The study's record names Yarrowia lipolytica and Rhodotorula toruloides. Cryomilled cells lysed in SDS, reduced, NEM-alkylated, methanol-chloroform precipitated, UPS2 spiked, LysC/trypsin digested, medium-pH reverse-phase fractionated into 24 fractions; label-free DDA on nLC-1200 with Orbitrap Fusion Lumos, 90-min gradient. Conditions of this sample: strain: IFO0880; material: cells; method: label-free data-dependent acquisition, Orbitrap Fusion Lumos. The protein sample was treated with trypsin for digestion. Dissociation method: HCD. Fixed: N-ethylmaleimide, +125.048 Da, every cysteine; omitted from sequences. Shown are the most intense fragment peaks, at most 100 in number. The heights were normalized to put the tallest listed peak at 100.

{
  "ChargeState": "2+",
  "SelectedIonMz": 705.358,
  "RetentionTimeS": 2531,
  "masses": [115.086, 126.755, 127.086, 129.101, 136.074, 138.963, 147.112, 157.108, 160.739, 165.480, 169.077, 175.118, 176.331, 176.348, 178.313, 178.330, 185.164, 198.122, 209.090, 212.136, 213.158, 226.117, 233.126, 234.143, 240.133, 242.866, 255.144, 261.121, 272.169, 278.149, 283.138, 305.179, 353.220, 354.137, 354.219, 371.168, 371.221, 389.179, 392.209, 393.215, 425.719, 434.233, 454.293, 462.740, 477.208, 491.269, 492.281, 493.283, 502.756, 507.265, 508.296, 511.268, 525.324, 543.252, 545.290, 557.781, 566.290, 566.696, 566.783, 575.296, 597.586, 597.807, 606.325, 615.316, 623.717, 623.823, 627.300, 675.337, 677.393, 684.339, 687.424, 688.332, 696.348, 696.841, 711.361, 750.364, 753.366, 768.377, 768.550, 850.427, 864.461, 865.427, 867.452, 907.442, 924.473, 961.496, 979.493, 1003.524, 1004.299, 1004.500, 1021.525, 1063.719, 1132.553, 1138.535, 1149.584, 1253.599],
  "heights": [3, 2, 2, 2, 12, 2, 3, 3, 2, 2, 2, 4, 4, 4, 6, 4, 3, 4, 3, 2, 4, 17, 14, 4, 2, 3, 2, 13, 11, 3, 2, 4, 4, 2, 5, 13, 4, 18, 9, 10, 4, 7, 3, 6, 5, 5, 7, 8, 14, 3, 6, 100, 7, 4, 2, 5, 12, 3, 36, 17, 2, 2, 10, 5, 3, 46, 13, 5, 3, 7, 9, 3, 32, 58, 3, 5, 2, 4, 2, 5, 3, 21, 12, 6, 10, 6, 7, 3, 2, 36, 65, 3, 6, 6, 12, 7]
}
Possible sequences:
* YPQPGPGGMPRPR | confident
Mods: none | Share of listed intensity explained: 69% | Cleavages seen: 8 of 12 | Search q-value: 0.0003 | Precursor neutral mass: 1408.701 Da
Fragment annotation: 136.07 is imm Y, 157.11 is y1-H2O, 175.12 is y1, 198.12 is internal PQ-CO, 226.12 is internal PQ, 233.13 is a2, 255.14 is y2-NH3, 261.12 is b2, 272.17 is y2, 283.14 is internal QPG, 371.17 is b3-H2O, 389.18 is b3, 425.72 is y8-NH3++, 434.23 is y8++, 462.74 is y9++, 502.76 is y10-NH3++, 508.30 is y4-NH3, 511.27 is y10++, 525.32 is y4, 543.25 is b5, 566.78 is y11-NH3++, 575.30 is y11++, 623.82 is y12++, 696.35 is parent-H2O++, 696.84 is parent-NH3++, 850.43 is y8-NH3, 867.45 is y8, 907.44 is y9-NH3, 924.47 is y9, 1004.50 is y10-NH3, 1021.53 is y10, 1132.55 is y11-NH3, 1138.54 is b11, 1149.58 is y11